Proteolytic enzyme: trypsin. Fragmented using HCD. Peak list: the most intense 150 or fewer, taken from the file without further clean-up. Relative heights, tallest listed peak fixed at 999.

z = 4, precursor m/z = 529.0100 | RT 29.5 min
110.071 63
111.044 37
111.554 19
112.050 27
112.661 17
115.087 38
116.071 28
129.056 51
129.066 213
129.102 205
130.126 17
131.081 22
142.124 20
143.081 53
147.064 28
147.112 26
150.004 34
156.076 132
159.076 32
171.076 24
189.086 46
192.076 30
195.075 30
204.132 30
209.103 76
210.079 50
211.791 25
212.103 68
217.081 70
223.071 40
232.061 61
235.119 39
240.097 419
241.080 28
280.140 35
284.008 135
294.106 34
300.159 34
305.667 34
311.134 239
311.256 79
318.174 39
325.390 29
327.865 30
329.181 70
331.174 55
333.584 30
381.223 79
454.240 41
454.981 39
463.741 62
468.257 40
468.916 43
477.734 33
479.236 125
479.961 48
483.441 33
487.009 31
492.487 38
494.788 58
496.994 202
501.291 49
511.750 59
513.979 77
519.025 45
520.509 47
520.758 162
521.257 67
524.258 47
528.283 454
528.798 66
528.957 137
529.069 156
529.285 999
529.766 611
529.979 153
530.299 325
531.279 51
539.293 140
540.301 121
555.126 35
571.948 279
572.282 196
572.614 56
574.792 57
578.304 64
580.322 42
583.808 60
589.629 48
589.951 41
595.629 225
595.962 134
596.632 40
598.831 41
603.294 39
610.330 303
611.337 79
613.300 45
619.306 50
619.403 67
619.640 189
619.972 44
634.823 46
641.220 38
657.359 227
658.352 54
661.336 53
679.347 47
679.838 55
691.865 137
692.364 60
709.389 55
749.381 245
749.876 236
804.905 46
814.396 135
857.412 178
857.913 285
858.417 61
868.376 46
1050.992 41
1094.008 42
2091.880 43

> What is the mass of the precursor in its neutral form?
2112.011 Da = 4 × (m/z − 1.00728).

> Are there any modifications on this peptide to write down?
Modifications to report: none.

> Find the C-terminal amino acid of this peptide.
The residue is lysine (K).

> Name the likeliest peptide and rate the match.
EQAASEDADKGPKEPLENGK
Estimated probability: 90%

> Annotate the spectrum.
{"147.112": "y1", "204.132": "y2", "318.174": "y3", "657.359": "y6", "329.181": "y6^2+", "598.831": "y11^2+", "691.865": "y13^2+", "749.381": "y14^2+", "857.412": "y16^2+", "571.948": "y16^3+", "595.629": "y17^3+", "619.306": "y18^3+", "129.102": "y1-H2O", "804.905": "y15-H2O^2+", "240.097": "b2-H2O", "241.080": "b2-NH3", "311.134": "b3-H2O", "572.282": "y16^3+ 13C", "572.614": "y16^3+ 13C2", "595.962": "y17^3+ 13C", "692.364": "y13^2+ 13C", "857.913": "y16^2+ 13C", "858.417": "y16^2+ 13C2"}

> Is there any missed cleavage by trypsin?
It contains 2, located after K10 and K13.